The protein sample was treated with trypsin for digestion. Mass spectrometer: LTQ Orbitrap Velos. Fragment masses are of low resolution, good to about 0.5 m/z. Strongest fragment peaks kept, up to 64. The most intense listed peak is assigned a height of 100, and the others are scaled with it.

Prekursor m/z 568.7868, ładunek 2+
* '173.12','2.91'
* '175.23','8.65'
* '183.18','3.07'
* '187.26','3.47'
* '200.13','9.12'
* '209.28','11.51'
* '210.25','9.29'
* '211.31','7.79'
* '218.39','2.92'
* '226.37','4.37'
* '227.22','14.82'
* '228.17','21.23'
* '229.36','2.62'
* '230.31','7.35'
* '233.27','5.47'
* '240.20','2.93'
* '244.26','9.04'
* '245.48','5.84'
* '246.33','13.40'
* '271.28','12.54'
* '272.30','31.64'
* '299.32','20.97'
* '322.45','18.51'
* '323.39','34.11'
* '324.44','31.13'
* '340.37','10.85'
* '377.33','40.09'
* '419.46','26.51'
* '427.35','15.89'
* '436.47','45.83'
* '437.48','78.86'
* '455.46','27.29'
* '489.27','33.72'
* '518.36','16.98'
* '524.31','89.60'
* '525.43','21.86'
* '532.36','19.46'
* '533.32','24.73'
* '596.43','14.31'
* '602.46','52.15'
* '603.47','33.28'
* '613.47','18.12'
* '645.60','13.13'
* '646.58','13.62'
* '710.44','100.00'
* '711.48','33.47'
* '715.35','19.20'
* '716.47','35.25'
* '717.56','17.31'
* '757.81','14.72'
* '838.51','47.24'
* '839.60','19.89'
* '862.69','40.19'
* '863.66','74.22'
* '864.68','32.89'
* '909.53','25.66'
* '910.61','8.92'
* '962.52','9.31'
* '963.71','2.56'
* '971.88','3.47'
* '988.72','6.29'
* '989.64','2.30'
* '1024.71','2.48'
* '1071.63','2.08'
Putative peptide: GGLAQWFMAR - confident, 99%
Formula: C52H77N15O12S
Monoisotopic mass: 1135.5597 Da
Error: -0.6 ppm
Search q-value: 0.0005
Assignments:
y5	710.44
y4	524.31
y6	838.51
y3	377.33
y5 isotope	711.48
y7^2	455.46
y7	909.53
y4 isotope	525.43
b3	228.17
b4	299.32
y6 isotope	839.60
b6	613.47
b5	427.35
b6-NH3	596.43
y2	246.33
a4	271.28
b9	962.52
a3	200.13
y7 isotope	910.61
y1	175.23
b9 isotope	963.71